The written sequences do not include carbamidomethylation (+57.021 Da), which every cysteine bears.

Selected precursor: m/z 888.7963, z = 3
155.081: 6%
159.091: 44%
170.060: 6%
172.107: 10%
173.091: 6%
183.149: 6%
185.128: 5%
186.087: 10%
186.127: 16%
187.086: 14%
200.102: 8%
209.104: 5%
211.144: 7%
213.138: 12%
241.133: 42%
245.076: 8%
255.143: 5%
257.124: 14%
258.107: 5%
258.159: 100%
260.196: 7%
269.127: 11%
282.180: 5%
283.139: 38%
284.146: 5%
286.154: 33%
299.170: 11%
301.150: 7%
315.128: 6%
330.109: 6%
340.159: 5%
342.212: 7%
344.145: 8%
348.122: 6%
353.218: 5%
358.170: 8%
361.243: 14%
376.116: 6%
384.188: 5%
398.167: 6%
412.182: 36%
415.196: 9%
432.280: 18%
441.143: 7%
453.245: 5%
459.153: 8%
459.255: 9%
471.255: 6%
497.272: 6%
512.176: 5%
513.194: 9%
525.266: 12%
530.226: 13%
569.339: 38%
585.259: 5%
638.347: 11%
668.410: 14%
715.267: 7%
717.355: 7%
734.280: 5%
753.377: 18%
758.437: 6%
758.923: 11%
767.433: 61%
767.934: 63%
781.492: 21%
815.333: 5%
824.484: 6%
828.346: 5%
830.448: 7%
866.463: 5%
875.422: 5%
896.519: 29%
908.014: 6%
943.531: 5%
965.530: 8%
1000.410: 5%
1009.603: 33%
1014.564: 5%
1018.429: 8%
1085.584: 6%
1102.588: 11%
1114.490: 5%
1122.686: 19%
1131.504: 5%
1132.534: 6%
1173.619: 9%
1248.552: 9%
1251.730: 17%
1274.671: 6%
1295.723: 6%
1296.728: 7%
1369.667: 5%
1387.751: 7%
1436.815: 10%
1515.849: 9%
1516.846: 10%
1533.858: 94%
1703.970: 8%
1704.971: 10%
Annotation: 155.081 -> int(PG); 159.091 -> imm W; 172.107 -> int(AQ-CO); 173.091 -> int(TA); 183.149 -> int(LP-CO); 186.087 -> int(QG); 200.102 -> int(AQ); 209.104 -> int(HA); 211.144 -> int(LP); 245.076 -> int(ED); 257.124 -> int(AQG); 258.107 -> int(QE); 258.159 -> a2; 260.196 -> y2; 283.139 -> int(PGQ); 286.154 -> b2; 299.170 -> int(QGL); 301.150 -> int(TAQ); 315.128 -> int(GQE); 330.109 -> int(DMT-H2O); 344.145 -> int(VED); 348.122 -> int(DMT); 358.170 -> int(TAQG); 361.243 -> y3; 376.116 -> int(EDM); 412.182 -> int(PGQE); 415.196 -> b3; 432.280 -> y4; 525.266 -> int(PGQEL); 530.226 -> b4; 569.339 -> y5; 638.347 -> int(PGQELL); 668.410 -> y6; 758.437 -> y14-H2O²⁺; 758.923 -> y14-NH3²⁺; 767.433 -> y14²⁺; 767.934 -> y14²⁺+i; 781.492 -> y7; 815.333 -> b7-H2O; 896.519 -> y8; 1000.410 -> b9-H2O; 1009.603 -> y9; 1018.429 -> b9; 1114.490 -> b10-NH3; 1122.686 -> y10; 1131.504 -> b10; 1251.730 -> y11; 1436.815 -> y13; 1515.849 -> y14-H2O; 1516.846 -> y14-NH3; 1533.858 -> y14; 1703.970 -> y16; 1704.971 -> y16+i
Leading candidate: WVEDMTAQGLPGQELLDLVHATLK
Probability correct: 99%
PTMs: none; Calculated mass: 2663.3629 Da; Error: +1.6 ppm; Backbone bonds with an ion: 17 of 23; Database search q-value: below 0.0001; Observed mass: 2663.367 Da; Order not shown by the fragments: W1-V2, M5-Q8, G12-Q13, L23-K24

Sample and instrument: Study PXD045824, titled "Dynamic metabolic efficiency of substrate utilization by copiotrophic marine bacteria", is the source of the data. Species in the dataset: Alteromonas macleodii and Ruegeria pomeroyi DSS-3. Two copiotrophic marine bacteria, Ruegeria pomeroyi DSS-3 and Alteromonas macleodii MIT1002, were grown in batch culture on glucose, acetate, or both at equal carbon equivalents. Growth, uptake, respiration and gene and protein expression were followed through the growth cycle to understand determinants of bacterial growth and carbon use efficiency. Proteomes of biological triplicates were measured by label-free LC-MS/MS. The proteins underwent trypsin digestion. MS instrument: Orbitrap Fusion.